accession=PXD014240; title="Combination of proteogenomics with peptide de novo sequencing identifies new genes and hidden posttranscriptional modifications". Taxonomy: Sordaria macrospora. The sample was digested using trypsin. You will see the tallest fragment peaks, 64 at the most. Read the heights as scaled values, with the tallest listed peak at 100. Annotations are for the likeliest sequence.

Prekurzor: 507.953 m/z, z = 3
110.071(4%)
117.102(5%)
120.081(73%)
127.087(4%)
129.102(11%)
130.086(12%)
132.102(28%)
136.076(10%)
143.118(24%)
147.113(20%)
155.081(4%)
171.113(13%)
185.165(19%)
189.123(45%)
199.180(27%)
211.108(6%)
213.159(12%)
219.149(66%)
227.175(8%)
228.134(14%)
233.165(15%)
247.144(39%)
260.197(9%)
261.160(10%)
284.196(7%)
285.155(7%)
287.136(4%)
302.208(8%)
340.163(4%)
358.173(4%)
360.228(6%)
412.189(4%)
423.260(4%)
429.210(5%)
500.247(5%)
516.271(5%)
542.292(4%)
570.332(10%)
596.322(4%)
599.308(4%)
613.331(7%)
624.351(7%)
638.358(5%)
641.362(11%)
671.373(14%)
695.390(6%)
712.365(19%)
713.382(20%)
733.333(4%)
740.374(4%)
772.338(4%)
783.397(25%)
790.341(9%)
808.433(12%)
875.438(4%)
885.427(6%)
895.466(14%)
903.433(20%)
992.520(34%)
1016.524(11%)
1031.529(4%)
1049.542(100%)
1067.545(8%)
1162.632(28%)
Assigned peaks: 1049.542 y9, 120.081 immonium F, 219.149 a2, 247.144 b2, 992.520 y8, 1162.632 y10, 199.180 internal LL-28, 143.118 internal LG-28, 147.113 y1, 233.165 internal FL-28, 671.373 y5, 895.466 y7, 171.113 internal LG, 130.086 y1-17, 808.433 y6, 129.102 y1-18, 261.160 internal FL, 136.076 immonium Y, 570.332 y4, 260.197 y2, 227.175 internal LL, 284.196 internal LLG, 360.228 b3, 516.271 y9-18(2+), 638.358 y11(2+), 412.189 internal TFY, 423.260 y3, 733.333 internal PSHTFY, 1031.529 y9-18, 127.087 internal GP-28, 110.071 immonium H, 155.081 internal GP
Best match: VFLLGPSHTFYLK
Estimated confidence: 99%
PTMs: none; Molecular formula: C76H112N16O17; Calculated monoisotopic mass: 1520.8391 Da; Backbone bonds with an ion: 11 of 12; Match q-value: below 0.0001; From protein: MEMO1 protein (SMACR_07390, A0A8S8ZME7); Taxon: Sordaria macrospora